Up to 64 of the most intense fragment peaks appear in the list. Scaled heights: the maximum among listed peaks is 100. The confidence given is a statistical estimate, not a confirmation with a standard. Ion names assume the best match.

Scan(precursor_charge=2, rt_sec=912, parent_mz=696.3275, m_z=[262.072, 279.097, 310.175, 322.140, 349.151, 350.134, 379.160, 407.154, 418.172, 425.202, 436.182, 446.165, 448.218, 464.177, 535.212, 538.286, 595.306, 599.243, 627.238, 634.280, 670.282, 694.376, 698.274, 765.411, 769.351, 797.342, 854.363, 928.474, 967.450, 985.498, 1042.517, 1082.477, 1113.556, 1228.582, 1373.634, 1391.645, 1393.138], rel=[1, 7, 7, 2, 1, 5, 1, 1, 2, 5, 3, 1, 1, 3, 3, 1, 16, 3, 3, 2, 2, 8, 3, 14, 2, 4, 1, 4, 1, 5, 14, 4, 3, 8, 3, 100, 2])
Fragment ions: 310.175 -> y2 +YK; 425.202 -> y3 +D; 538.286 -> y4 +I; 595.306 -> y5 +G; 694.376 -> y6 +V; 765.411 -> y7 +A; 928.474 -> y8 +Y; 985.498 -> y9 +G; 1042.517 -> y10 +G; 1113.556 -> y11 +A; 1228.582 -> y12 +N(deam); 279.097 -> b2 +YN(deam); 350.134 -> b3 +A; 407.154 -> b4 +G; 464.177 -> b5 +G; 627.238 -> b6 +Y; 698.274 -> b7 +A; 797.342 -> b8 +V; 854.363 -> b9 +G; 967.450 -> b10 +I; 1082.477 -> b11 +D; 262.072 -> b2-NH3; 446.165 -> b5-H2O; 322.140 -> a3; 379.160 -> a4; 436.182 -> a5; 599.243 -> a6; 670.282 -> a7; 769.351 -> a8; 1391.645 -> precursor; 349.151 -> AGGY internal
Best hit: YN(deam)AGGYAVGIDYK (99%)
PTMs: deamidation on N2; Elemental formula: C64H90N14O21; Precursor mass error: -0.0 ppm; Matched intensity: 95%; Protein match: Outer membrane autotransporter barrel domain protein (Amuc_0687, B2UPY9); Protein positions: 796-808; Protein's organism: Akkermansia muciniphila; Order taken from the database: Y12-K13

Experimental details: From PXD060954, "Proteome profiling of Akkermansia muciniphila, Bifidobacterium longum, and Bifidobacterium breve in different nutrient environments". The biological material was derived from Akkermansia muciniphila ATCC BAA-835. Recorded for this sample: strain: ATCC BAA-835; treatment: monoculture; medium: BHI base medium; material: cell pellet; time: 24 h. Proteolysis: trypsin. Instrument = timsTOF Pro.